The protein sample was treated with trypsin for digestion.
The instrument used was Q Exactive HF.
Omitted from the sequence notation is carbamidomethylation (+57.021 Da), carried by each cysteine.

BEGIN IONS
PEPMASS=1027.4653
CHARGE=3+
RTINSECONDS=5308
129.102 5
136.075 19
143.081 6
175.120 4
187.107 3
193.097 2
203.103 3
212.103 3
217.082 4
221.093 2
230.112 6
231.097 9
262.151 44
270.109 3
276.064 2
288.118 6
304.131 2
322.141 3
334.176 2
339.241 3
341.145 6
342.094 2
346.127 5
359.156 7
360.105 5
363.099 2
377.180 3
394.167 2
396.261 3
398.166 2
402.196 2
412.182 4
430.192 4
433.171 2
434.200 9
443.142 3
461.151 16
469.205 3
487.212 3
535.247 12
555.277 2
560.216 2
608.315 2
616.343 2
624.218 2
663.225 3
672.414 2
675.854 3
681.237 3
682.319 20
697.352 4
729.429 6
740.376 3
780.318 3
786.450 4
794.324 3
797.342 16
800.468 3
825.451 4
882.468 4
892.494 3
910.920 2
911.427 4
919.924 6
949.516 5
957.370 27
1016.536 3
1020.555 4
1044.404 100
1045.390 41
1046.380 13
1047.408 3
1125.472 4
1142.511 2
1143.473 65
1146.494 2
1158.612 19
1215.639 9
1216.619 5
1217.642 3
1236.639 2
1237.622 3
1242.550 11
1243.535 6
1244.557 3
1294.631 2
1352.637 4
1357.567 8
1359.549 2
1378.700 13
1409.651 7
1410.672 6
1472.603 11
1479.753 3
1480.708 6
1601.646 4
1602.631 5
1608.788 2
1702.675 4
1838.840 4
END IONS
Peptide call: AASEAGPLKGYLGYTEDDVVSCDFTGDSR (confidence 0.99)
PTMs: only the fixed ones
Chemical formula: C131H198N34O50S
Theoretical neutral mass: 3079.3717 Da
Intensity explained: 76%
Bonds covered: 25 of 28
Peak assignments: {"y1": 175.12, "y2": 262.15, "y3": 377.18, "y4": 434.20, "y5": 535.25, "y6": 682.32, "y7": 797.34, "y8": 957.37, "y9": 1044.40, "y10": 1143.47, "y11": 1242.55, "y12": 1357.57, "y13": 1472.60, "y14": 1601.65, "y15": 1702.68, "b2": 143.08, "b3": 230.11, "b4": 359.16, "b5": 430.19, "b6": 487.21, "b8": 697.35, "b9": 825.45, "b10": 882.47, "b12": 1158.61, "b13": 1215.64, "b13(2+)": 608.32, "b14": 1378.70, "b15": 1479.75, "b15(2+)": 740.38, "b16": 1608.79, "b18": 1838.84, "b18(2+)": 919.92, "b22(2+)": 1142.51, "y7-NH3": 780.32, "y10-H2O": 1125.47, "b3-H2O": 212.10, "b4-H2O": 341.15, "b5-H2O": 412.18, "b6-H2O": 469.21, "b18-H2O(2+)": 910.92, "a5": 402.20, "internal VS": 187.11, "internal GY-CO": 193.10, "internal TE-CO": 203.10, "internal SE": 217.08, "internal GY": 221.09, "internal TE": 231.10, "internal ASE-H2O": 270.11, "internal CD": 276.06, "internal ASE": 288.12, "internal GYT-H2O": 304.13, "internal GYT": 322.14, "internal GYL": 334.18, "internal PLK": 339.24, "internal EDD-H2O": 342.09, "internal TED": 346.13, "internal EDD": 360.11, "internal SCD": 363.10, "internal GPLK": 396.26, "internal TEDD": 461.15, "immonium Y": 136.08, "b18-H2O(2+) iso1": 911.43}